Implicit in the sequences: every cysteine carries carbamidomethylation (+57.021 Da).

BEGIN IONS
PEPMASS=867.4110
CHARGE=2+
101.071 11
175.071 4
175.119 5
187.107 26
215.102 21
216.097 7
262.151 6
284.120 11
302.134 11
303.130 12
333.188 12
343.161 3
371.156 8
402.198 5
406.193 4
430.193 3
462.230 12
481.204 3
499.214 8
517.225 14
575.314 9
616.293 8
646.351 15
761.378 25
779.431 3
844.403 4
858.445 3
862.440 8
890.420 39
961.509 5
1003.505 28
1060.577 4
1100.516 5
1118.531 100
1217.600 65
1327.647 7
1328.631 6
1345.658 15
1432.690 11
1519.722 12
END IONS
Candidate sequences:
1. DVSSQVDLEDALEASR - 0.99
Molecular formula: C70H116N20O31
Theoretical neutral mass: 1732.8115 Da
Backbone bonds with an ion: 14 of 15
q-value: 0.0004
Precursor neutral mass: 1732.807 Da
Marked peaks: immonium Q at 101.071 | internal SS at 175.071 | y1 at 175.119 | a2 at 187.107 | b2 at 215.102 | internal SQ at 216.097 | y2 at 262.151 | b3-H2O at 284.120 | b3 at 302.134 | internal SSQ at 303.130 | y3 at 333.188 | internal QVD at 343.161 | b4-H2O at 371.156 | internal VSSQ at 402.198 | internal SQVD at 430.193 | y4 at 462.230 | b5-H2O at 499.214 | b5 at 517.225 | y5 at 575.314 | b6 at 616.293 | y6 at 646.351 | y7 at 761.378 | b8 at 844.403 | y8 at 890.420 | y9 at 1003.505 | y10-H2O at 1100.516 | y10 at 1118.531 | y11 at 1217.600 | y12-H2O at 1327.647 | y12-NH3 at 1328.631 | y12 at 1345.658 | y13 at 1432.690 | y14 at 1519.722

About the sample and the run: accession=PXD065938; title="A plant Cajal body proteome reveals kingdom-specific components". In terms of species, the sample is from Nicotiana benthamiana. Sample details: material: leaf nuclear fractions and isolated Cajal bodies; extract: fluorescence-activated sorted nuclei and particles, crosslink reversed; method: label-free, Orbitrap Exploris 480, top20 HCD; pooled peak list. Digestion was done with trypsin. Fragment m/z values are singly charged equivalents where a charge could be assigned, and as recorded otherwise.